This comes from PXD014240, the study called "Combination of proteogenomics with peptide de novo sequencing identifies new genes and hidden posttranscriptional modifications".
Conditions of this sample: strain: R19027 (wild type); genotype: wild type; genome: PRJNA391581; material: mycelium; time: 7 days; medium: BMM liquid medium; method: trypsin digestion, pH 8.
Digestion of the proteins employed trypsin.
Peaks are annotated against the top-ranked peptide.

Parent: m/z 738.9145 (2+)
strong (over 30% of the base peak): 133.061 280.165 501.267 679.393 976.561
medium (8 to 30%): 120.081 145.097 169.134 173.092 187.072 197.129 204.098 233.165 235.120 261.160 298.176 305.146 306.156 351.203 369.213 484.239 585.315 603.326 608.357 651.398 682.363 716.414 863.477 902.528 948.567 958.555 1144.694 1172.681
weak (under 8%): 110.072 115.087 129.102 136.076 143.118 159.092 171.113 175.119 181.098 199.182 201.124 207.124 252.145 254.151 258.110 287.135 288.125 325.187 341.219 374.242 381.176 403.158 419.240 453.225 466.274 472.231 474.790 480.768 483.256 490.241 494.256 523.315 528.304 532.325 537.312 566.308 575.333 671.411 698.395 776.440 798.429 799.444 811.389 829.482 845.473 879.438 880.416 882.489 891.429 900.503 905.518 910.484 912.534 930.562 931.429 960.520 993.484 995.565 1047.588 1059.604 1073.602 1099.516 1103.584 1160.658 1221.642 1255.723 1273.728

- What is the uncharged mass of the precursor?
  1475.814 Da = 2 × (m/z − 1.00728).

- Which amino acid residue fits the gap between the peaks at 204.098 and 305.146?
  The residue matching the gap of 101.048 is threonine (T), residue mass 101.048.

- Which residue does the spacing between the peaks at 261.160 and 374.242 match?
  The peaks are 113.082 apart, matching leucine or isoleucine (L/I) with residue mass 113.084.

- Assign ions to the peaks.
  133.061 (y1 +N) | 204.098 (y2 +A) | 305.146 (y3 +T) | 501.267 (y5 +PV) | 798.429 (y8 +PSI) | 1103.584 (y11 +PHA) | 261.160 (b2 +FI) | 374.242 (b3 +L) | 608.357 (b5 +PH) | 679.393 (b6 +A) | 776.440 (b7 +P) | 863.477 (b8 +S) | 976.561 (b9 +I) | 537.312 (b10^2 +P) | 1172.681 (b11 +V) | 1273.728 (b12 +T) | 187.072 (y2-NH3) | 287.135 (y3-H2O) | 483.256 (y5-H2O) | 484.239 (y5-NH3) | 845.473 (b8-H2O) | 958.555 (b9-H2O) | 528.304 (b10-H2O^2) | 1255.723 (b12-H2O) | 233.165 (a2) | 651.398 (a6) | 948.567 (a9) | 1144.694 (a11) | 145.097 (int(TA-CO)) | 169.134 (int(PV-CO)) | 173.092 (int(TA)) | 197.129 (int(PV)) | 201.124 (int(SI)) | 207.124 (int(PH-CO)) | 235.120 (int(PH)) | 280.165 (int(PSI-H2O)) | 298.176 (int(PSI)) | 306.156 (int(PHA)) | 369.213 (int(APSI)) | 419.240 (int(LPHA)) | 490.241 (int(PHAPS)) | 603.326 (int(PHAPSI)) | 110.072 (immonium H) | 120.081 (immonium F)

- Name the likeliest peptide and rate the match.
  FILPHAPSIPVTAN, very high

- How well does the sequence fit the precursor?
  Against the calculated m/z of 738.9141, the error is +0.5 ppm.